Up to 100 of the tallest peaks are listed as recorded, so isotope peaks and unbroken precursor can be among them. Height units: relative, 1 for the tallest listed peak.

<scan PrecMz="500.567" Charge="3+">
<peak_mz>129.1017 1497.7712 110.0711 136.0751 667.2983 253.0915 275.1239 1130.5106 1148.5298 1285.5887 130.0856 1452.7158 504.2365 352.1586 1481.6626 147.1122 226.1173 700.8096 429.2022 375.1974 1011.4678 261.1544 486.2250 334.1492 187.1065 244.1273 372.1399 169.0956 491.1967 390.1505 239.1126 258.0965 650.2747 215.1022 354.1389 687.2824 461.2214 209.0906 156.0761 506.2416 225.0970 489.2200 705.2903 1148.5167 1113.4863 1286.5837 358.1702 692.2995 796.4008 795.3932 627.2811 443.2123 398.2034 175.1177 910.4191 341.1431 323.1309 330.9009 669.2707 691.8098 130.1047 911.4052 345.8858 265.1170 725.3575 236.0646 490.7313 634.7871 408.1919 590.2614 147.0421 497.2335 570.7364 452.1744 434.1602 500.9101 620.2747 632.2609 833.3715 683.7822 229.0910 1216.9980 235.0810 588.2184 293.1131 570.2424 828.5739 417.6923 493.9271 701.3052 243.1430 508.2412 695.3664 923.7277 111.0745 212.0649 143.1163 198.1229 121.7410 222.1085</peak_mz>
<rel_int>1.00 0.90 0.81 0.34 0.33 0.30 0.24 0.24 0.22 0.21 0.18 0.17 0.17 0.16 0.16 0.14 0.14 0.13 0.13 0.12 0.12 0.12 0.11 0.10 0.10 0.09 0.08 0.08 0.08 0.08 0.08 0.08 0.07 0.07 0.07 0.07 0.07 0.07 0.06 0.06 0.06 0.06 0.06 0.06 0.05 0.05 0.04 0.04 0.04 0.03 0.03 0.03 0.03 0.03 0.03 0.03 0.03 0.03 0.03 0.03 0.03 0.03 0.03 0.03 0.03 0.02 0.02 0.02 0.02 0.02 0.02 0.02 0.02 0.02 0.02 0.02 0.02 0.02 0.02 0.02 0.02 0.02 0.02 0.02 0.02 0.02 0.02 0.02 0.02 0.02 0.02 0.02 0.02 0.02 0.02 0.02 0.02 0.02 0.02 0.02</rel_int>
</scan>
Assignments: 129.1017 y1-18; 110.0711 H immonium; 136.0751 Y immonium; 667.2983 y5; 253.0915 internal-DH; 275.1239 internal-HH; 1130.5106 y9-18; 1148.5298 y9; 1285.5887 y10; 130.0856 y1-17; 504.2365 y4; 352.1586 b3; 147.1122 y1; 700.8096 y11^2+; 429.2022 y10^3+; 375.1974 y3; 1011.4678 y8; 261.1544 y2; 486.2250 y4-18; 334.1492 b3-18; 187.1065 a2; 244.1273 y2-17; 491.1967 internal-DHHT; 390.1505 internal-DHH; 239.1126 internal-HT; 650.2747 y5-17; 215.1022 b2; 354.1389 internal-HTD; 687.2824 b6-18; 461.2214 a4; 506.2416 y8^2+; 225.0970 internal-DH-28; 489.2200 b4; 705.2903 b6; 1286.5837 y10 isotope; 358.1702 y3-17; 692.2995 y11-17^2+; 796.4008 y6 isotope; 795.3932 y6; 398.2034 y6^2+; 910.4191 y7; 691.8098 y11-18^2+; 130.1047 y1-18 isotope; 265.1170 internal-YE-28; 634.7871 y10-17^2+; 408.1919 b7-18^2+; 590.2614 b5; 497.2335 y8-18^2+; 620.2747 b10^2+; 833.3715 b7; 229.0910 internal-NN; 293.1131 internal-YE; 701.3052 y11^2+ isotope; 243.1430 y2-18; 508.2412 internal-TDKY; 111.0745 H immonium isotope
Peptide call: VDHHTDKYENNK
Confidence: very high
Formula: C63H94N20O23; Calculated monoisotopic mass: 1498.6801 Da; Intensity explained: 72%; Cleavages seen: 11 of 11; Organism: Homo sapiens; Neutral mass: 1498.679 Da; Residues the ladder does not order: none

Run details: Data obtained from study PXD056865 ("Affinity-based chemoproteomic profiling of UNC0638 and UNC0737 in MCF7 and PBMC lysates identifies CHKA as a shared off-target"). The origin of the sample is Homo sapiens. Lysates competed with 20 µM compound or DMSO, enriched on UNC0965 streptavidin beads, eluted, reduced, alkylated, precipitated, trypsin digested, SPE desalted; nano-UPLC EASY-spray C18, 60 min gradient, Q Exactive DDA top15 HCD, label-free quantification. Conditions of this sample: strain: peripheral blood mononuclear cells; material: whole cell lysate; extract: affinity pull-down on immobilised UNC0965 (biotinylated UNC0638). Proteins were subjected to digestion with trypsin. The measurements were made on Q Exactive. Processing: isotope clusters collapsed and converted to charge 1; other peaks left as measured.